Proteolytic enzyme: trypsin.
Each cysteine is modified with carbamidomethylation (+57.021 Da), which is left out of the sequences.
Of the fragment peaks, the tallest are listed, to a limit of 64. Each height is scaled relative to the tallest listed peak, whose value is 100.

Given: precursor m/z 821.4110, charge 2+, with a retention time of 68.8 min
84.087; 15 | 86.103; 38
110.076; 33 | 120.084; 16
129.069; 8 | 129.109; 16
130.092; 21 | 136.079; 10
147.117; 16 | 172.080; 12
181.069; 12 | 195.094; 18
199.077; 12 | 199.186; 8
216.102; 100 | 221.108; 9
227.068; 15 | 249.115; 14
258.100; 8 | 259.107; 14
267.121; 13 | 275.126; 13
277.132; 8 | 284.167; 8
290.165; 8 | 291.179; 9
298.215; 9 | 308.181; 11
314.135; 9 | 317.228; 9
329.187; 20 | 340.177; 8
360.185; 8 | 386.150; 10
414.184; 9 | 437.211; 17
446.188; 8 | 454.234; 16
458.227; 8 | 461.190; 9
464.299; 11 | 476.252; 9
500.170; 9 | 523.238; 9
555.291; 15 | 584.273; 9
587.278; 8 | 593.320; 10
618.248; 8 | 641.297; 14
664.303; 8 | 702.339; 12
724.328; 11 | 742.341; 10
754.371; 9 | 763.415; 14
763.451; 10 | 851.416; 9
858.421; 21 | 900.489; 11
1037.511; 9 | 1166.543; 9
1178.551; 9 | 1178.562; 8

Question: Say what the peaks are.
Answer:
  147.117 y1 +K
  317.228 y3 +GI
  464.299 y4 +F
  593.320 y5 +E
  763.451 y7 +GI
  900.489 y8 +H
  1037.511 y9 +H
  216.102 b2 +TN
  329.187 b3 +I
  476.252 b4 +F
  742.341 b6 +EH
  1178.562 b10
  130.092 y1-NH3
  199.077 b2-NH3
  458.227 b4-H2O
  587.278 b5-H2O
  724.328 b6-H2O
  414.184 int. FEH
  437.211 int. HGIE
  461.190 int. EHHG
  120.084 imm F

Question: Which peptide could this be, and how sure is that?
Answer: TNIFEHHGIEFGIK
Confidence: secure
Other candidates: none found

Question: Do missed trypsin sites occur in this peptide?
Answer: None present.

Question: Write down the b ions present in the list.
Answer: b2, b3, b4, b6 and b10.